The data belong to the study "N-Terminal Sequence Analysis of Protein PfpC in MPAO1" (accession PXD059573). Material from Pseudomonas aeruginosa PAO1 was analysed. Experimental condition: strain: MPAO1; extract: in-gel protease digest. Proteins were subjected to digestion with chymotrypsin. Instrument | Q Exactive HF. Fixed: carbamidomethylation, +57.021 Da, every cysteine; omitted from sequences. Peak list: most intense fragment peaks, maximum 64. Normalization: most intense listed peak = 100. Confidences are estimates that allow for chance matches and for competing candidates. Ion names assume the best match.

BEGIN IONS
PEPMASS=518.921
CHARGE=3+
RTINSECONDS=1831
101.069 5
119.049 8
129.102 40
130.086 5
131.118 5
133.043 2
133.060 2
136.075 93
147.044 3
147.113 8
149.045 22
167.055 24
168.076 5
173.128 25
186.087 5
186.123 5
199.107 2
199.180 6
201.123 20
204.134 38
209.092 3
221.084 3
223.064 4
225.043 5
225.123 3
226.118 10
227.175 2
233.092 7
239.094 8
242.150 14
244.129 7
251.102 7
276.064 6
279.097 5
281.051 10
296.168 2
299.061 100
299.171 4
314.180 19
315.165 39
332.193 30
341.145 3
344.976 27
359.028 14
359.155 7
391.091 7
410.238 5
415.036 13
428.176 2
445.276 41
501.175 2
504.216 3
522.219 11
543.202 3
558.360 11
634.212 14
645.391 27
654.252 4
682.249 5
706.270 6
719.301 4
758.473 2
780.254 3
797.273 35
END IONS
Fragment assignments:
ion	m/z
y1 +K	147.11
y2 +G	204.13
y3 +Q	332.19
y4 +I	445.28
y5 +I	558.36
y6 +S	645.39
y7 +L	758.47
b2 +YD	279.10
b4 +KD	522.22
b5 +C	682.25
b6 +D	797.27
y1-H2O	129.10
y1-NH3	130.09
y2-H2O	186.12
y3-H2O	314.18
y3-NH3	315.17
b6-NH3	780.25
a2	251.10
a5	654.25
internal LS-CO	173.13
internal QG	186.09
internal II-CO	199.18
internal LS	201.12
internal II	227.18
internal IQ	242.15
internal DK	244.13
internal DC	276.06
internal IQG	299.17
internal DKD	359.16
internal DCD	391.09
immonium C(cam)	133.04
immonium Y	136.08
Likeliest peptide: YDKDCDLSIIQGK - confident
Calculated monoisotopic mass: 1553.7396 Da | Intensity explained: 62% | Species: Pseudomonas aeruginosa | Observed mass: 1553.741 Da